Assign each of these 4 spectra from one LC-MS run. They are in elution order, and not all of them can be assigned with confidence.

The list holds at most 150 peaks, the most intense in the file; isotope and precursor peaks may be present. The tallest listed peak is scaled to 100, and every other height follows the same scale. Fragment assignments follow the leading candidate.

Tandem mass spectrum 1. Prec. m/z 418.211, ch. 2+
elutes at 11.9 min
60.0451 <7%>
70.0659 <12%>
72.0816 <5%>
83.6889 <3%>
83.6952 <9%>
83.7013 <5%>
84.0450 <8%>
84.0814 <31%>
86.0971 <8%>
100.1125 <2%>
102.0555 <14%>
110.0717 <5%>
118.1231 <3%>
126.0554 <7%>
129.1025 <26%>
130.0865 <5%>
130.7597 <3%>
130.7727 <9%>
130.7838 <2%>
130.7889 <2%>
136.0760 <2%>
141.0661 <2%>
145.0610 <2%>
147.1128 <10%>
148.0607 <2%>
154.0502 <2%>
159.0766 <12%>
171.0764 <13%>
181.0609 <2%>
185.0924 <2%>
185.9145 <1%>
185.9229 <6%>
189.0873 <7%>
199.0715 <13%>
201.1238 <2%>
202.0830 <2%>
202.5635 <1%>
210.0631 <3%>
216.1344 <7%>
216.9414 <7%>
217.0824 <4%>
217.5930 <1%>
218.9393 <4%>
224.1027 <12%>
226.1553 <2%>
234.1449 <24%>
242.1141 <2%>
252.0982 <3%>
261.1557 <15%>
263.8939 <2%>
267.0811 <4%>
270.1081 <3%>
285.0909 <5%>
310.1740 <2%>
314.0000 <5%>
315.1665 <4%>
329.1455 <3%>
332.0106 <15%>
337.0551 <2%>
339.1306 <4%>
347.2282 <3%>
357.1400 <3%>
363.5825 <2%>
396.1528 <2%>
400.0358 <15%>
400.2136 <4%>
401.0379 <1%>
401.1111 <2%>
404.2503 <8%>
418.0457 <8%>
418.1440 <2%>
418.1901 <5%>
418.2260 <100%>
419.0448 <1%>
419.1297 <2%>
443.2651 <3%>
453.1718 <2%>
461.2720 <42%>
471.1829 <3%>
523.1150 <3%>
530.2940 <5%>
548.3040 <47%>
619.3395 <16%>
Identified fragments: 147.1128 -> y1 +K, 234.1449 -> y2 +S, 347.2282 -> y3 +L, 404.2503 -> y4 +G, 461.2720 -> y5 +G, 548.3040 -> y6 +S, 619.3395 -> y7 +A, 310.1740 -> y7 2+, 217.0824 -> b2 +ES, 129.1025 -> y1-H2O, 130.0865 -> y1-NH3, 216.1344 -> y2-H2O, 443.2651 -> y5-H2O, 530.2940 -> y6-H2O, 199.0715 -> b2-H2O, 270.1081 -> b3-H2O, 357.1400 -> b4-H2O, 471.1829 -> b6-H2O, 102.0555 -> a1, 189.0873 -> a2, 141.0661 -> int(SA-H2O), 145.0610 -> int(SG), 159.0766 -> int(SA), 201.1238 -> int(LS), 202.0830 -> int(SGG), 315.1665 -> int(SGGL), 60.0451 -> Imm-S, 84.0450 -> Imm-E-H2O, 84.0814 -> Imm-K-NH3, 86.0971 -> Imm-L/I
Match: ESASGGLSK [0.99]
Formula: C33H58N10O15 | Cleavages seen: 7 of 8 | Order taken from the database: E1-S2

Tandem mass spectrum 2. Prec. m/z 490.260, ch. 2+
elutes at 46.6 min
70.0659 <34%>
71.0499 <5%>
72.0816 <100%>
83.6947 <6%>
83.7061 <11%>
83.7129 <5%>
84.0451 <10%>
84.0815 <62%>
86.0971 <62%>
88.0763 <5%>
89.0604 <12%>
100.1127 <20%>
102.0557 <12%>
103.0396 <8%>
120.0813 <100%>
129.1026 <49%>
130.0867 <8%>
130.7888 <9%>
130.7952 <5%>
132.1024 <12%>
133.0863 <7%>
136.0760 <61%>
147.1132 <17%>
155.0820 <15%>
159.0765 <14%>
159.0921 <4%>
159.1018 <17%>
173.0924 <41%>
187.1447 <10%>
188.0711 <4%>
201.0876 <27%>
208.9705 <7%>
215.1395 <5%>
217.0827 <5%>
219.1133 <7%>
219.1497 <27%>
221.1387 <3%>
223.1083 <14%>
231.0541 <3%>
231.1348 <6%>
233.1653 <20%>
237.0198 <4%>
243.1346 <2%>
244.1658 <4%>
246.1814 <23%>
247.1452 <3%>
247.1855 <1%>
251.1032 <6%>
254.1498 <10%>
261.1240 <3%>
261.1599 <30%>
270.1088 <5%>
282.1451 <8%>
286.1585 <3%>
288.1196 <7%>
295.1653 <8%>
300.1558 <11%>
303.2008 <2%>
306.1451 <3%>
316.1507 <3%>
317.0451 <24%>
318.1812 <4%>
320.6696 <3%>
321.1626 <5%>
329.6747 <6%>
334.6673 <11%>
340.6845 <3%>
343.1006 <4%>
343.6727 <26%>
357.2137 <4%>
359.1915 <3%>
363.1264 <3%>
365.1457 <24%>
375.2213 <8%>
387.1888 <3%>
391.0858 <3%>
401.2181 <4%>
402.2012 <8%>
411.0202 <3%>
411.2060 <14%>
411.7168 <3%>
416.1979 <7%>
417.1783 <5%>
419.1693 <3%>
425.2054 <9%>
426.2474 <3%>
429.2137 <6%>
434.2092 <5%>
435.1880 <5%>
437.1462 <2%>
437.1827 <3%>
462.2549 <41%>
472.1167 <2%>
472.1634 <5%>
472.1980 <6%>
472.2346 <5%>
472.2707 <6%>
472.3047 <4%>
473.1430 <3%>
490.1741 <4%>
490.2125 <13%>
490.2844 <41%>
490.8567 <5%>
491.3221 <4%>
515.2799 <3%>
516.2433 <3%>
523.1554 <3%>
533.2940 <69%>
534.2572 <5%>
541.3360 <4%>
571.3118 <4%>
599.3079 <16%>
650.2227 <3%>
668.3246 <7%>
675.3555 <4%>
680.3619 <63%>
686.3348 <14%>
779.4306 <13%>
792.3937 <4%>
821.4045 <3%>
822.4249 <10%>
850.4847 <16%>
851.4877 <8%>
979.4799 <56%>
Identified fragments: 147.1132 -> y1 +K, 246.1814 -> y2 +V, 375.2213 -> y3 +E, 462.2549 -> y4 +S, 533.2940 -> y5 +A, 680.3619 -> y6 +F, 340.6845 -> y6 2+, 779.4306 -> y7 +V, 201.0876 -> b2 +EA, 300.1558 -> b3 +V, 129.1026 -> y1-H2O, 130.0867 -> y1-NH3, 357.2137 -> y3-H2O, 515.2799 -> y5-H2O, 282.1451 -> b3-H2O, 429.2137 -> b4-H2O, 102.0557 -> a1, 173.0924 -> a2, 270.1088 -> int(ASE-H2O), 288.1196 -> int(ASE), 306.1451 -> int(FAS), 316.1507 -> int(SEV), 318.1812 -> int(AVF), 387.1888 -> int(ASEV), 435.1880 -> int(FASE), 72.0816 -> Imm-V, 84.0451 -> Imm-E-H2O, 84.0815 -> Imm-K-NH3, 120.0813 -> Imm-F, 247.1855 -> y2 isotope
Match: EAVFASEVK [0.99]
Formula: C44H70N10O15 | Cleavages seen: 7 of 8 | Order taken from the database: E1-A2

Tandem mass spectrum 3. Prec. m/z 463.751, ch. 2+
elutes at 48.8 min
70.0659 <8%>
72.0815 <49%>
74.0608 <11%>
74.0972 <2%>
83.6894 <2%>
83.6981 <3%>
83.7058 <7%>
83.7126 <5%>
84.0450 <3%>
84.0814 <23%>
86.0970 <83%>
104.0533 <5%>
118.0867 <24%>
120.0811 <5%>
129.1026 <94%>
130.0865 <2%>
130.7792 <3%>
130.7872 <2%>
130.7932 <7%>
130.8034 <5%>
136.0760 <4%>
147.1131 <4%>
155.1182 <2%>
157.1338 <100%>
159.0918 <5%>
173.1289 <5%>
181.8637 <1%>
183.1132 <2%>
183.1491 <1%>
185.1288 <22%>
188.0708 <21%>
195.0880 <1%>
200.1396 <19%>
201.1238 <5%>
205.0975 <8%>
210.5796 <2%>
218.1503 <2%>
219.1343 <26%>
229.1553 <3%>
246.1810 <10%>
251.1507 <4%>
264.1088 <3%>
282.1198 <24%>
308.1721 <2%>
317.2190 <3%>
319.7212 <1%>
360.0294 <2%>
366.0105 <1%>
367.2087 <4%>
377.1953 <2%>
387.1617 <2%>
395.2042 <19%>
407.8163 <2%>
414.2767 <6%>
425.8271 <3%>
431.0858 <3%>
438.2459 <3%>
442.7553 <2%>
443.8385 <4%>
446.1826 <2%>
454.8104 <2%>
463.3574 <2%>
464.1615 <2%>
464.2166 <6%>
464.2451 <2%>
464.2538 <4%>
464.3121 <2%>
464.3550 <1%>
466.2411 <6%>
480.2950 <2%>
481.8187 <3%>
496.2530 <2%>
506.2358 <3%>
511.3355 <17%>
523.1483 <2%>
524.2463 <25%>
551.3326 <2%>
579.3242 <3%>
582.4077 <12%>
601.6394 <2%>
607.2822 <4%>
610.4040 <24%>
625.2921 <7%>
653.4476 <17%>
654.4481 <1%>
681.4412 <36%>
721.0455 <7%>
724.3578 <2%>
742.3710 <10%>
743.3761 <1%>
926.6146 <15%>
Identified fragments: 118.0867 -> y1 +V, 219.1343 -> y2 +T, 742.3710 -> y7, 185.1288 -> b2 +AL, 466.2411 -> b5 +SGH, 579.3242 -> b6 +L, 201.1238 -> y2-H2O, 724.3578 -> y7-H2O, 157.1338 -> a2, 438.2459 -> a5, 551.3326 -> a6, 264.1088 -> int(SGH-H2O), 282.1198 -> int(SGH), 308.1721 -> int(GHL), 395.2042 -> int(LSGH), 72.0815 -> Imm-V, 74.0608 -> Imm-T, 84.0450 -> Imm-E-H2O, 86.0970 -> Imm-L/I, 743.3761 -> y7 isotope
Match: ALSGHLETV [0.65]

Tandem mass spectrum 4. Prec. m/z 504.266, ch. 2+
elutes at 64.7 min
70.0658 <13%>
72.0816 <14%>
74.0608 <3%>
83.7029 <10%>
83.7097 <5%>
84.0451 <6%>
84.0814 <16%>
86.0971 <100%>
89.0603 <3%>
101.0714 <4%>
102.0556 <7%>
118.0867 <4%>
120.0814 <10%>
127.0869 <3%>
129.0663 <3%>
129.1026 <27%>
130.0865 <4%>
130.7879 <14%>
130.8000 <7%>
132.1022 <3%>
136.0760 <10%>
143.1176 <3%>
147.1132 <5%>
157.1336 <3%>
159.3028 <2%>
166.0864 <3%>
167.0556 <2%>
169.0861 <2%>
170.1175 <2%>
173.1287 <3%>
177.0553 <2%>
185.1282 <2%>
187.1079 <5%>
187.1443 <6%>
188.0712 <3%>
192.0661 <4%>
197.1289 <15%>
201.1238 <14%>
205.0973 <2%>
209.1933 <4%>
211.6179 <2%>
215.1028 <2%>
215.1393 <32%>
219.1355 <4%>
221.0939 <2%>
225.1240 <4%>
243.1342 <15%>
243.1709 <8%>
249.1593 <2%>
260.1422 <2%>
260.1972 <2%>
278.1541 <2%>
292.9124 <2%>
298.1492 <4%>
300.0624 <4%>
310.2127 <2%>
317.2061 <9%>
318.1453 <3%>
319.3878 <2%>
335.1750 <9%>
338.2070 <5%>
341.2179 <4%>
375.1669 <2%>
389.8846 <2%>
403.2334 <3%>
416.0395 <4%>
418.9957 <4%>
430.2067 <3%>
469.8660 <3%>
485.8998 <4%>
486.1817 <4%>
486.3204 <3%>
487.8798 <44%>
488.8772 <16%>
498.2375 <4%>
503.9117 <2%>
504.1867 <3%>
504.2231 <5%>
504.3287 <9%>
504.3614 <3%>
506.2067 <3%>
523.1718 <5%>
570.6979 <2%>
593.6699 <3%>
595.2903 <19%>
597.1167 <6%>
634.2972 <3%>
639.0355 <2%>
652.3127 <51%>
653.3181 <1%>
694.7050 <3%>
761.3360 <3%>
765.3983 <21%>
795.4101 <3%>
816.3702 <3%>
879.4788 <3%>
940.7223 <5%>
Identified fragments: 147.1132 -> y1 +K, 278.1541 -> y2 +M, 335.1750 -> y3 +G, 498.2375 -> y4 +Y, 595.2903 -> y5 +P, 298.1492 -> y5 2+, 652.3127 -> y6 +G, 765.3983 -> y7 +L, 243.1342 -> b2 +EL, 129.1026 -> y1-H2O, 130.0865 -> y1-NH3, 260.1422 -> y2-H2O, 318.1453 -> y3-NH3, 225.1240 -> b2-H2O, 338.2070 -> b3-H2O, 102.0556 -> a1, 215.1393 -> a2, 221.0939 -> int(YG), 375.1669 -> int(GPYG), 70.0658 -> Imm-P, 84.0451 -> Imm-E-H2O, 84.0814 -> Imm-K-NH3, 86.0971 -> Imm-L/I, 136.0760 -> Imm-Y, 653.3181 -> y6 isotope
Match: ELLGPYGMK [0.99]
Formula: C46H74N10O13S | Cleavages seen: 7 of 8 | Order taken from the database: E1-L2

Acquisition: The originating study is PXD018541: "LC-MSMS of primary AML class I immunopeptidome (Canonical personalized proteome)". The sample under study is from Homo sapiens. Sample conditions: material: leukemic blasts; clinical group: acute myeloid leukemia; extract: MHC class I peptides. Enzyme field: none; sample not digested. Source instrument: Q Exactive HF.